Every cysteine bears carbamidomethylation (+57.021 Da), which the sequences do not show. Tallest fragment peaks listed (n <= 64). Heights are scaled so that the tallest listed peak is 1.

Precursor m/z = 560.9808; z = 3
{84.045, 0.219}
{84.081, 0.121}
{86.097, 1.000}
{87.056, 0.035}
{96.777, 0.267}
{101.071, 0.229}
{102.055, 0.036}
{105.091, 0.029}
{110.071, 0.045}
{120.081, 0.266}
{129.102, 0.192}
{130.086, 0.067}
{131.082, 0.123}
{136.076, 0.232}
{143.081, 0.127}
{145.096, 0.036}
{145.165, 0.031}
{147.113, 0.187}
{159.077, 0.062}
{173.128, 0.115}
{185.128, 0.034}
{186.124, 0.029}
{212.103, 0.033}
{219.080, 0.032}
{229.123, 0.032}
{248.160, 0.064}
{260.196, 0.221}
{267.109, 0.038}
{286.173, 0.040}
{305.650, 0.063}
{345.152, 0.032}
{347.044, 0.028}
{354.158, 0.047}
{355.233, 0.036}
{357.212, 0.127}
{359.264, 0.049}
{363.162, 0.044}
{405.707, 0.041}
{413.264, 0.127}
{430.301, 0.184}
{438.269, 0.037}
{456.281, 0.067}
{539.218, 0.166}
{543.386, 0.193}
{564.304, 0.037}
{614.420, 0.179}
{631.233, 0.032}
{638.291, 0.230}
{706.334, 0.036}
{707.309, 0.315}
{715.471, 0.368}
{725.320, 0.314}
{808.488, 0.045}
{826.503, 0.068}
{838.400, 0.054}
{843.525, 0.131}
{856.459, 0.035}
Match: SAEHNVSLQTALAVIK
Confidence: 0.99
Lower-ranked matches: none
Molecular formula: C73H125N21O24
Intensity explained: 75%
Bond coverage: 12 of 15
Neutral mass: 1679.921 Da
Assigned peaks:
84.045	immonium E-H2O
84.081	immonium K-NH3
86.097	immonium L/I
87.056	immonium N
101.071	immonium Q
102.055	immonium E
110.071	immonium H
129.102	y1-H2O
130.086	y1-NH3
131.082	a2
147.113	y1
159.077	b2
185.128	internal-AL
260.196	y2
267.109	internal-EH
286.173	internal-TAL
354.158	b7-H2O++
355.233	internal-ALAV
357.212	internal-TALA
359.264	y3
363.162	b7++
413.264	y8-H2O++
430.301	y4
539.218	b5
543.386	y5
614.420	y6
638.291	b6
707.309	b7-H2O
715.471	y7
725.320	b7
826.503	y8-NH3
838.400	b8
843.525	y8

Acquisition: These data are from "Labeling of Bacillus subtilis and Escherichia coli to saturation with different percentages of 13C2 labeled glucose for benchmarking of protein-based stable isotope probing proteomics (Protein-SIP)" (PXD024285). Species in the dataset: Escherichia coli and Bacillus subtilis subsp. subtilis 6051-HGW. Sample details: strain: ATCC 6051; material: cells; medium: Bacillus minimal medium with glucose; treatment: glucose-2-13C labeling; dose: 0% 13C2 glucose (natural abundance). Proteins were cut into peptides with trypsin. These are HCD spectra acquired on Q Exactive Plus.